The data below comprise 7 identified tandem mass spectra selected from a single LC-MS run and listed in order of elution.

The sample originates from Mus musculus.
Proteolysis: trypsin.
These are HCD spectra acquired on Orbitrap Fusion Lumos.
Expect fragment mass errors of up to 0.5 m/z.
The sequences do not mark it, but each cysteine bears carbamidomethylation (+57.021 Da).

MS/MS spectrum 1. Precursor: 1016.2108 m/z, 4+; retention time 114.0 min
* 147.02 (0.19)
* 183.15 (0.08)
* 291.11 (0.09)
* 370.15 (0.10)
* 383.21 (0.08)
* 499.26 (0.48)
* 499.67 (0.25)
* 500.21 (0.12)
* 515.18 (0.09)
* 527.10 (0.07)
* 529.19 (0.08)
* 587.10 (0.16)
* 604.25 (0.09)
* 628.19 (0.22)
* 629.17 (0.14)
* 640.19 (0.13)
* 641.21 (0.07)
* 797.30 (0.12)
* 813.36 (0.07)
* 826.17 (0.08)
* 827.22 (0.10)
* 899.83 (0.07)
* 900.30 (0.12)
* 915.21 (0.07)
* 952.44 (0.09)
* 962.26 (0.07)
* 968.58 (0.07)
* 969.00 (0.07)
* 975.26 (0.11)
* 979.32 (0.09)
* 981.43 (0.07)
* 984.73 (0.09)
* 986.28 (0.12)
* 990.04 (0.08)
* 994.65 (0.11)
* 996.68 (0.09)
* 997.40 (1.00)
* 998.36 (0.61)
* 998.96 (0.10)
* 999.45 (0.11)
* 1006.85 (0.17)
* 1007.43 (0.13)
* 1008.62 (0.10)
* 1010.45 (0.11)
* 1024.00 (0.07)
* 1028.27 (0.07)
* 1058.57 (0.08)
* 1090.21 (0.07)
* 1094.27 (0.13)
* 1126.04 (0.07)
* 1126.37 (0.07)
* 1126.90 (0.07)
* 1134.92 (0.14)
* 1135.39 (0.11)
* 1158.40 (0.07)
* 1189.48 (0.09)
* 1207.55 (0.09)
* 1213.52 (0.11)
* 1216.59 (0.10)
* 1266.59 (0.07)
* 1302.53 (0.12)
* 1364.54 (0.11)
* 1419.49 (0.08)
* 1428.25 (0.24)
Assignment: ADPQDLADPQDRGDSQDM[Oxidation]PSLPGTSDEPIPSGQPVCPR, 90%
Precursor error: +3.1 ppm
Matched intensity: 45%
Order not fixed by the main ion series: A1-D5, A7-D8, P9-M18, P19-L21, P22-E27, P28-I29, G32-Q33, P34-R38
Marked peaks: 499.26 y9(2+), 527.10 b5, 604.25 y11(2+), 628.19 y5, 640.19 b6, 813.36 y7, 826.17 b8, 900.30 y8, 979.32 y9-18, 986.28 b18(2+), 997.40 y9, 998.36 y9 13C, 1126.04 b21-18(2+), 1134.92 b21(2+), 1189.48 y11-18, 1207.55 y11, 1419.49 b27-17(2+) or b27-18(2+), 1428.25 b27(2+)

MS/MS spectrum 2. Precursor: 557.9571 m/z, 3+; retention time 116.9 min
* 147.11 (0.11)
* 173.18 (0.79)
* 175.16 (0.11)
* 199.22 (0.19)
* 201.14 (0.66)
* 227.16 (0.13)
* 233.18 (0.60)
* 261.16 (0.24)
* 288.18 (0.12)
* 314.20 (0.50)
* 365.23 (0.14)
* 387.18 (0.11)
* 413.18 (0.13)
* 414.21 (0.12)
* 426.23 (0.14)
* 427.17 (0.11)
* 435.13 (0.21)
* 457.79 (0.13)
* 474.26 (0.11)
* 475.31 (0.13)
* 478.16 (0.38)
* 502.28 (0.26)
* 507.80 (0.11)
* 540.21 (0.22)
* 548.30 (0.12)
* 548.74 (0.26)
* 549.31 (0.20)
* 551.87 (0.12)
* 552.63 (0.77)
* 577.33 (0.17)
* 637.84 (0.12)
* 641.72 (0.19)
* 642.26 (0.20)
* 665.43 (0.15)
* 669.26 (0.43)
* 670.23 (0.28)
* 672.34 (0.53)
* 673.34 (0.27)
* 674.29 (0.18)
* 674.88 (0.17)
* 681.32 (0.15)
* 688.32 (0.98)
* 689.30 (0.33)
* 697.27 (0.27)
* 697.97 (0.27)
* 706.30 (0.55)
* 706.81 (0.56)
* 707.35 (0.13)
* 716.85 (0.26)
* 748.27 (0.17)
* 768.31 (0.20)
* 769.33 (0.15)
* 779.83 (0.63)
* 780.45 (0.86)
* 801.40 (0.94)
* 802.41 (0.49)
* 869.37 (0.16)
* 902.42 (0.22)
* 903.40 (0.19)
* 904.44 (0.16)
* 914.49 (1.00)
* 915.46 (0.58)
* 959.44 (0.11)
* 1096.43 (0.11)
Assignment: LFEWHDGPLVLAM[Oxidation]K, 99%
Precursor error: +0.3 ppm
Matched intensity: 21%
Order not fixed by the main ion series: D6-L9, A12-M13
Marked peaks: 147.11 y1, 233.18 a2, 261.16 b2, 365.23 y3, 478.16 y4, 548.30 b9(2+) or a4, 577.33 y5, 642.26 y11(2+), 672.34 y6-18, 673.34 y6-18 13C, 706.81 y12(2+), 779.83 y13(2+), 959.44 y9, 1096.43 y10

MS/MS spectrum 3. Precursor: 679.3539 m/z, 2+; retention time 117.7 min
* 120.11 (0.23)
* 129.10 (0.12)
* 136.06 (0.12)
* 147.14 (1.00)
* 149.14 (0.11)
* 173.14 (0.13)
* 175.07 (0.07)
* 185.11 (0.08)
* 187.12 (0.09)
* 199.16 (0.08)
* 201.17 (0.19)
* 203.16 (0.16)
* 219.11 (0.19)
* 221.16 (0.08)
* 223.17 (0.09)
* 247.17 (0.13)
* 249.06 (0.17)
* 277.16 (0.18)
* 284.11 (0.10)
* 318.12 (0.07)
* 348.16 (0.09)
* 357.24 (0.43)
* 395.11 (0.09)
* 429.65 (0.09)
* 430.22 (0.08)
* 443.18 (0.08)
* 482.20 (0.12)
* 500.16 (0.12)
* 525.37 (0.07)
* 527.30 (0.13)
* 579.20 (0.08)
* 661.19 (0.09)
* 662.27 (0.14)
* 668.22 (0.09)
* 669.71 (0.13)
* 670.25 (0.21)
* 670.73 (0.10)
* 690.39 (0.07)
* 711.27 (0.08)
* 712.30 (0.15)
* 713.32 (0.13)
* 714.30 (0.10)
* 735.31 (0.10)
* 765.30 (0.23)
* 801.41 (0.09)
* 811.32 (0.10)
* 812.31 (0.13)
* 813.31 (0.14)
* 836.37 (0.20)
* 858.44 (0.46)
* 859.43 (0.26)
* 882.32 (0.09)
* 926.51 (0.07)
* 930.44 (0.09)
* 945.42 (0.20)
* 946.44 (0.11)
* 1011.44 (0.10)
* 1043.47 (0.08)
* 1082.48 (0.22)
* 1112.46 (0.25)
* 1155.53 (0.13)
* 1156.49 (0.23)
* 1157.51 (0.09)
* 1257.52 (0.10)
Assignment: [Gln->pyro-Glu]-QATESPAYGIPLK, 99%
Precursor error: +0.5 ppm
Matched intensity: 41%
Order not fixed by the main ion series: Q1-T3, P6-A7, G9-I10, P11-L12
Marked peaks: 129.10 y1-18, 136.06 immonium Y, 147.14 y1, 284.11 b3, 357.24 y3, 395.11 b4-18, 429.65 y8(2+), 482.20 b5-18, 500.16 b5, 527.30 y5, 579.20 b6-18, 668.22 b7, 670.25 precursor-18(2+), 690.39 y6, 813.31 b8-18, 858.44 y8, 859.43 y8 13C, 945.42 y9, 946.44 y9 13C

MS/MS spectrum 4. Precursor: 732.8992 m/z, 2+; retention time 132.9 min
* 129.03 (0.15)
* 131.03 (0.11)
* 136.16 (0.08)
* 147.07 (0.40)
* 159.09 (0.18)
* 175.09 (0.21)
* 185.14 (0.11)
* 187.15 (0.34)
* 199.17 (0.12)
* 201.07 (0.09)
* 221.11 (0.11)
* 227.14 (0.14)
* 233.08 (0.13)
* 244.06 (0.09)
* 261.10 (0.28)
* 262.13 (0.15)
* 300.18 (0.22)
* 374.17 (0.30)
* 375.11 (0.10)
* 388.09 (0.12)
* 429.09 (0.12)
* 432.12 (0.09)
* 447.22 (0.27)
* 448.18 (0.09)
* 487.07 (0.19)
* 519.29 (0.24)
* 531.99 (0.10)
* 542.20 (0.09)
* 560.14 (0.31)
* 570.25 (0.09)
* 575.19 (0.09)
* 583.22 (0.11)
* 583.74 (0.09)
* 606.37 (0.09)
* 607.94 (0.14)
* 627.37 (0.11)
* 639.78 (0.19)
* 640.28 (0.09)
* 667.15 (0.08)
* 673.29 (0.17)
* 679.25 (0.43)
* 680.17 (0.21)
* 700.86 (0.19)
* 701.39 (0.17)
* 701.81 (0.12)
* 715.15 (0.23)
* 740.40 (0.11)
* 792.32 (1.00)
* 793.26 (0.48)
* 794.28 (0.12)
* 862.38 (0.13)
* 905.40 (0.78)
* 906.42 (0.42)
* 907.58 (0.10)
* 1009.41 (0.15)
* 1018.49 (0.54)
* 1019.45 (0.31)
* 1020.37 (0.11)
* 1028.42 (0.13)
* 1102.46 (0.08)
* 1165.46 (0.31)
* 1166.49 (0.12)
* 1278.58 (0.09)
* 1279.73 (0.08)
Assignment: SVLM[Oxidation]LILCSSAVR, 99%
Precursor error: -0.1 ppm
Matched intensity: 59%
Order not fixed by the main ion series: S1-V2, S10-V12
Marked peaks: 159.09 a2, 175.09 y1, 187.15 b2, 300.18 b3, 429.09 b4-18, 432.12 y4, 447.22 b4, 448.18 b4 13C, 519.29 y5, 542.20 b5-18, 560.14 b5, 583.22 y10(2+), 639.78 y11(2+), 673.29 b6, 679.25 y6, 680.17 y6 13C, 792.32 y7, 793.26 y7 13C, 905.40 y8, 906.42 y8 13C, 1018.49 y9, 1019.45 y9 13C, 1102.46 b10-18, 1165.46 y10, 1166.49 y10 13C, 1278.58 y11, 1279.73 y11 13C

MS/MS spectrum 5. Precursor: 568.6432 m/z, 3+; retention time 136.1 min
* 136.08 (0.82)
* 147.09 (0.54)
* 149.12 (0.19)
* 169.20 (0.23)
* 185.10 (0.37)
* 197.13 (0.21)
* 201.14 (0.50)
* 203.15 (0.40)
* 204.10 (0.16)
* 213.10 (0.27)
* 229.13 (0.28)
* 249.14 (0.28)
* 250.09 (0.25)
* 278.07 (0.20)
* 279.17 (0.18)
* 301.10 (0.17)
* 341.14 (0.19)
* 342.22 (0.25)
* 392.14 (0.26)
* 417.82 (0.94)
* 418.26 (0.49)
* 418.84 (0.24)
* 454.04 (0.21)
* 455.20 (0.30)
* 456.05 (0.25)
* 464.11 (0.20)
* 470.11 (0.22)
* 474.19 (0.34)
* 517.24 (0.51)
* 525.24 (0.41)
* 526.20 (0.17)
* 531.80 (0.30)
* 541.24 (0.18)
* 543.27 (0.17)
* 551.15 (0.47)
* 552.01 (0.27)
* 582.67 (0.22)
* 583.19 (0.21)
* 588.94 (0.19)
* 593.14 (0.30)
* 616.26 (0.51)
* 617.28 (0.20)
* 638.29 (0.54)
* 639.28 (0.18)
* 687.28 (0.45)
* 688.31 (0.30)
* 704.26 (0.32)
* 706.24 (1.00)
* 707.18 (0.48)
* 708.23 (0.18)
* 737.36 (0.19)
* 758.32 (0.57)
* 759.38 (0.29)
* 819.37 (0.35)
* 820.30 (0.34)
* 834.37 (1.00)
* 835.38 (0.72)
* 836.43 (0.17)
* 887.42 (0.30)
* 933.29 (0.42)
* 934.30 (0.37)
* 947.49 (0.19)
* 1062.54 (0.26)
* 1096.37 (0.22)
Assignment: VLSTSTDLEAAVADALK, 99%
Precursor error: +5.2 ppm
Matched intensity: 23%
Order not fixed by the main ion series: V1-L2, S3-D7, A13-L16
Marked peaks: 147.09 y1, 185.10 a2, 213.10 b2, 470.11 b5-18, 474.19 b9(2+), 517.24 y5, 616.26 y6, 617.28 y6 13C, 687.28 y7, 704.26 b7, 737.36 y15-18(2+), 758.32 y8, 759.38 y8 13C, 887.42 y9

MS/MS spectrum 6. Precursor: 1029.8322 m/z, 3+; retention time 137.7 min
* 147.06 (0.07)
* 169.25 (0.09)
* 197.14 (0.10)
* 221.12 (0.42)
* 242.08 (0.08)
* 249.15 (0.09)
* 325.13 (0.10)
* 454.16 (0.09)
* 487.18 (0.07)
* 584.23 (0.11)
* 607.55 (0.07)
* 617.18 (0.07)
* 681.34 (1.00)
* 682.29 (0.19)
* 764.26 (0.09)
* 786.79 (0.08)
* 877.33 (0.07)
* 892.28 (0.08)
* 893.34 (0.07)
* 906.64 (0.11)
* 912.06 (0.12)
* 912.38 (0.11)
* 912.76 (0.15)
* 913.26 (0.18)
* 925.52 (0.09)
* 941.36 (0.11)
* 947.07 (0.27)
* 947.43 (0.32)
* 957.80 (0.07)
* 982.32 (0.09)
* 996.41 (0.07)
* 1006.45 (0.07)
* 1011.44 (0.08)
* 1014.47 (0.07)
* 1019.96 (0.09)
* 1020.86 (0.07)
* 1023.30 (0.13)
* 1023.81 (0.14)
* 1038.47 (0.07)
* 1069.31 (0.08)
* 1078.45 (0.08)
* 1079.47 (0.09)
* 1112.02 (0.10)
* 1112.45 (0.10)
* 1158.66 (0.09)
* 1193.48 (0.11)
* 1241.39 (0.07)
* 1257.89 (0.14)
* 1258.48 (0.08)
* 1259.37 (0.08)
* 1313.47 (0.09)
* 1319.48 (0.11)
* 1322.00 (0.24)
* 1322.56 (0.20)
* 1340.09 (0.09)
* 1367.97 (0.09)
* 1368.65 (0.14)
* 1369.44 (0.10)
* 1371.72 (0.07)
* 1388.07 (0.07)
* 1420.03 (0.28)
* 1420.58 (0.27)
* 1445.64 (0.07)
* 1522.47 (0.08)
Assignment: TFPVQEYFLEDCIQM[Oxidation]TQFIPPPKDK, 99%
Precursor error: -0.7 ppm
Matched intensity: 46%
Order not fixed by the main ion series: E10-I13, Q14-T16, F18-I19, P22-D24
Marked peaks: 147.06 y1, 221.12 a2, 249.15 b2, 487.18 y4, 584.23 y5, 681.34 y6, 682.29 y6 13C, 941.36 y8, 947.43 y23(3+), 982.32 y16(2+), 996.41 y24(3+), 1023.81 precursor-18(3+), 1038.47 y17(2+), 1069.31 y9, 1112.02 y18(2+), 1193.48 y19(2+), 1257.89 y20(2+), 1322.00 y21(2+), 1371.72 y22(2+), 1420.03 y23(2+), 1445.64 y12

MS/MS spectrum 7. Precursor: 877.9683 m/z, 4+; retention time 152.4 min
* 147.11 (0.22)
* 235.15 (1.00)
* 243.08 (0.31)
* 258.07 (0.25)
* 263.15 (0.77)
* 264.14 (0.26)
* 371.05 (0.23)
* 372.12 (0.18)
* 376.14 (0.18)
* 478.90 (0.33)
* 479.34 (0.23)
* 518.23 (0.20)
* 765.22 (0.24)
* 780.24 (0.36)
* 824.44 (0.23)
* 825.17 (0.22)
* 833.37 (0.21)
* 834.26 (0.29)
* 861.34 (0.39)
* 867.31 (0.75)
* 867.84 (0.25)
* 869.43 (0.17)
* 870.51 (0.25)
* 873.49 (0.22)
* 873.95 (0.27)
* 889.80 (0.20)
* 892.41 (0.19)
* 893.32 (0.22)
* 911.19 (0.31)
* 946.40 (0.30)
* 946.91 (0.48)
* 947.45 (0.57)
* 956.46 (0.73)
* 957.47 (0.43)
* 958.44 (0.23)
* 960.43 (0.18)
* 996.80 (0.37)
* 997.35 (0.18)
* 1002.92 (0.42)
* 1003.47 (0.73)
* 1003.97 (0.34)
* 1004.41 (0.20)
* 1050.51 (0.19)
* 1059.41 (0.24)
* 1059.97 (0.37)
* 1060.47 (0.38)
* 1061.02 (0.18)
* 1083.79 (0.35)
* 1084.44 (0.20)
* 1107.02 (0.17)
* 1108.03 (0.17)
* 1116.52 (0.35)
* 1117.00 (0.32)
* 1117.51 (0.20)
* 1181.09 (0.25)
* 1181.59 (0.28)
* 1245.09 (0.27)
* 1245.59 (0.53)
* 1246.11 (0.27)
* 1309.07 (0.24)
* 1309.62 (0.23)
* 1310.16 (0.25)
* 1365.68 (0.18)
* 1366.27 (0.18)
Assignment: YVLEQFLQQELLINITEHELVPEHVVM[Oxidation]TK, 99%
Precursor error: +3.3 ppm
Matched intensity: 39%
Order not fixed by the main ion series: Y1-V2, E4-F6, T16-V21, P22-T28
Marked peaks: 147.11 y1, 235.15 a2, 263.15 b2, 376.14 b3, 478.90 y8(2+), 780.24 b6, 833.37 y14(2+), 873.49 precursor-18(4+), 889.80 y15(2+), 893.32 b7, 946.91 y16(2+), 956.46 y8, 957.47 y8 13C, 1002.92 y17(2+), 1050.51 y18-18(2+), 1059.97 y18(2+), 1107.02 b18(2+) or y19-18(2+), 1116.52 y19(2+), 1181.09 y20(2+), 1245.09 y21(2+), 1309.07 y22(2+), 1365.68 y23(2+)